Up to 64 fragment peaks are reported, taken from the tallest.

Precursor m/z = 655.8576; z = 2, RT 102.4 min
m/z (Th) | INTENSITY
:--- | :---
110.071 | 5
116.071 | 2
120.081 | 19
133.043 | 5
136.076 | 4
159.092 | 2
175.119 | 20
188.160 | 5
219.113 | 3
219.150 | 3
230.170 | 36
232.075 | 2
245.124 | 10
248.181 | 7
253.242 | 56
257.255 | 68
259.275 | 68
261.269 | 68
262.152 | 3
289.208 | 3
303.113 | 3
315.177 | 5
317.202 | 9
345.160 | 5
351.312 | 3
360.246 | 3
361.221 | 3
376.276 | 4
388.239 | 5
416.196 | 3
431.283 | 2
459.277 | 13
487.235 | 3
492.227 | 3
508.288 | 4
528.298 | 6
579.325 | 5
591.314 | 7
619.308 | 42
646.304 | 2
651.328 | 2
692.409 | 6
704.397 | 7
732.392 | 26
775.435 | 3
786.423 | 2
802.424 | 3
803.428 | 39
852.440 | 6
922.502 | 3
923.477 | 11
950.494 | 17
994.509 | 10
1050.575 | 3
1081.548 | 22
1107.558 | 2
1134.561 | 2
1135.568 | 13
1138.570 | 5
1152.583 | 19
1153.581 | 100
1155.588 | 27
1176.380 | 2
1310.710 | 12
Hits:
* [TMT6plex]-SAAC[Carbamidomethyl]IAFVSR, probability 0.99
Share of listed intensity explained: 40%
Protein match: Fumarylacetoacetase-like C-terminal domain-containing protein (MGAL_10B070007, A0A8B6EHT6)
Order not shown by the fragments: none
What each peak is: Imm-F at 120.081, Imm-C(cam) at 133.043, y(1) at 175.119, cleaved tag at 230.170, y(2)-NH3 at 245.124, y(2) at 262.152, a(1) at 289.208, int AAC[Carbamidomethyl] at 303.113, b(1) at 317.202, int AC[Carbamidomethyl]I at 345.160, a(2) at 360.246, y(3) at 361.221, b(2) at 388.239, int AAC[Carbamidomethyl]I at 416.196, a(3) at 431.283, b(3) at 459.277, int C[Carbamidomethyl]IAF at 492.227, y(4) at 508.288, y(5) at 579.325, a(4) at 591.314, b(4) at 619.308, y(6) at 692.409, a(5) at 704.397, b(5) at 732.392, a(6) at 775.435, b(6) at 803.428, y(7) at 852.440, a(7) at 922.502, y(8) at 923.477, b(7) at 950.494, y(9) at 994.509, parent at 1310.710

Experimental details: This sample is of Mytilus galloprovincialis origin. Experimental condition: run type: fraction series; material: gills; mixed conditions: control, solvent control (acetone) and TDCPP 10 µg/L at 7 and 28 days; extract: high pH reversed-phase peptide fraction; fraction: fraction 7. The enzyme used for digestion was trypsin. The instrument used was LTQ Orbitrap Elite.